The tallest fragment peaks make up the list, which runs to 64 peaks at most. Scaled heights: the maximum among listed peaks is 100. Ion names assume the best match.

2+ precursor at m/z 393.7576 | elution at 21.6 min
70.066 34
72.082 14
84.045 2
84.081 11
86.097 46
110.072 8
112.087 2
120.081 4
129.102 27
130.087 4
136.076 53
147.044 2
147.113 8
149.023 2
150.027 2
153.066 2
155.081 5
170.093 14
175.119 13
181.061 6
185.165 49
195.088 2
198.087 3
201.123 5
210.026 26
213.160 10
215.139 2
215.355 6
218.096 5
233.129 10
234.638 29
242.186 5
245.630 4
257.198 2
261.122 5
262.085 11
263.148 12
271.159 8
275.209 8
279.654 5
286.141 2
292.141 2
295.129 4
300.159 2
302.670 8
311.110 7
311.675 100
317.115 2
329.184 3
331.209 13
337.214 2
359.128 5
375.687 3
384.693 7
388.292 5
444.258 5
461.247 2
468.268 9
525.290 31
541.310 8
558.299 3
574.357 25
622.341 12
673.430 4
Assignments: imm(V) at 72.082 | imm(E-18) at 84.045 | imm(K-17) at 84.081 | imm(L/I) at 86.097 | y1-18 at 129.102 | y1-17 at 130.087 | y1 at 147.113 | a2 at 185.165 | b2 at 213.160 | a3 at 242.186 | y2-18 at 257.198 | y2 at 275.209 | internal VGE at 286.141 | y6^2+ at 337.214 | y3 at 388.292 | y5 at 574.357 | y6 at 673.430
Interpretation: LVGEIKK 95%
Monoisotopic mass: 785.5011 Da
Error: -0.6 ppm
Share of listed intensity explained: 31%
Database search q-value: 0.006
Neutral mass: 785.501 Da

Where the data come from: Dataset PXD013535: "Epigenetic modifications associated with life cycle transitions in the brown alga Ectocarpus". Source organism: Ectocarpus siliculosus. Recorded for this sample: strain: Ec32; material: histones from isolated nuclei; extract: acid-extracted histones, SDS-PAGE gel band, protease digest. Proteins were subjected to digestion with trypsin. Spectra from Q Exactive HF-X, fragmentation method HCD.